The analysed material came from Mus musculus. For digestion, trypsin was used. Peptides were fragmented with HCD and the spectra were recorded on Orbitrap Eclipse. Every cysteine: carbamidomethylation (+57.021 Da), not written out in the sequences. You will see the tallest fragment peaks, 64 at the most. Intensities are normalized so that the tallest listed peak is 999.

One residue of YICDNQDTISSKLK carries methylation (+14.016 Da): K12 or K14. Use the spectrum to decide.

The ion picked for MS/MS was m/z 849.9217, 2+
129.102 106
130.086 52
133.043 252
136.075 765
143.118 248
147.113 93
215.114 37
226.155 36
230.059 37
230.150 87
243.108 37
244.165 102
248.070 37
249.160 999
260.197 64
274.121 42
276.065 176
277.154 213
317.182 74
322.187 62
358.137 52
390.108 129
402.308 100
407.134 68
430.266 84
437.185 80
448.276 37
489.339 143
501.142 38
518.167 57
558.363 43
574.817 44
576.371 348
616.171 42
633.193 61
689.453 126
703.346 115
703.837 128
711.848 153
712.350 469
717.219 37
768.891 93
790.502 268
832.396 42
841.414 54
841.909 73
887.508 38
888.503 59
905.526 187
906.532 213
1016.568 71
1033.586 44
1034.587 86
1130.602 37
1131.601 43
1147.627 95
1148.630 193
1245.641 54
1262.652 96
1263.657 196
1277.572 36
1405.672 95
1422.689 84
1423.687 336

K12 is the site: YICDNQDTISSK[+14.0157]LK. The signal assigned to y1 at 147.113 and y2 at 260.197 is compatible with K12 and not with K14.

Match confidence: 0.90
Peak annotations: 249.160 a2, 136.075 Imm-Y, 576.371 y5, 790.502 y7, 133.043 Imm-C(cam), 906.532 y8+i, 277.154 b2, 905.526 y8, 276.065 internal CD, 711.848 y12^2, 489.339 y4, 390.108 internal CDN, 689.453 y6, 129.102 y1-18, 402.308 y3, 1262.652 y11, 1405.672 y12-17, 1147.627 y10, 147.113 y1, 230.150 internal SK[+14.0157], 1422.689 y12, 430.266 internal ISSK[+14.0157], 437.185 b3, 317.182 internal SSK[+14.0157], 841.909 parent-17^2+i, 1016.568 y9-17, 260.197 y2, 888.503 y8-17, 518.167 internal CDNQ, 1245.641 y11-17, 841.414 parent-17^2, 358.137 internal DNQ, 130.086 y1-17, 1033.586 y9, 1131.601 y10-17+i, 558.363 y5-18, 274.121 internal IC, 243.108 internal NQ, 1130.602 y10-17, 215.114 internal NQ-28, 248.070 internal CD-28